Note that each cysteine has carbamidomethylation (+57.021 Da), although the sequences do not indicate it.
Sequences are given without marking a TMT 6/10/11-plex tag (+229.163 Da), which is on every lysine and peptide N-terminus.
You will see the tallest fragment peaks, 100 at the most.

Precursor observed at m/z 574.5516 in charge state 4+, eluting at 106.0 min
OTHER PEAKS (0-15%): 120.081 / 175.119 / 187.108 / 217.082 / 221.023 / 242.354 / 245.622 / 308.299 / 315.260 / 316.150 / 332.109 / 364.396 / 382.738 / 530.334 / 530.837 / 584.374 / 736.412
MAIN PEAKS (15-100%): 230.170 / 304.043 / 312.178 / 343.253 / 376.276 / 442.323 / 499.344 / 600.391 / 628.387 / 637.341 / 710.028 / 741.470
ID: IVGELEQMVSEDVPLDHR
Chance of being right: 99%
Other possibilities: none in contention
Modifications: only the fixed ones; Precursor error: -0.3 ppm; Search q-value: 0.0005; Taxon: Mus musculus
Fragment matches:
y1	175.119
y2	312.178
y5	637.341
y6	736.412
b1	343.253
b2	442.323
b3	499.344
b4	628.387
b5	741.470
a1	315.260
a4	600.391
int(VS)	187.108
int(SE)	217.082
int(VSE)	316.150
int(SED)	332.109
intact tag	230.170

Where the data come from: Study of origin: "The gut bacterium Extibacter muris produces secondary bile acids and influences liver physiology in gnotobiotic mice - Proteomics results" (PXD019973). Origin (species): Mus musculus. Sample details: material: liver. Digest: trypsin. Instrument used: Q Exactive HF.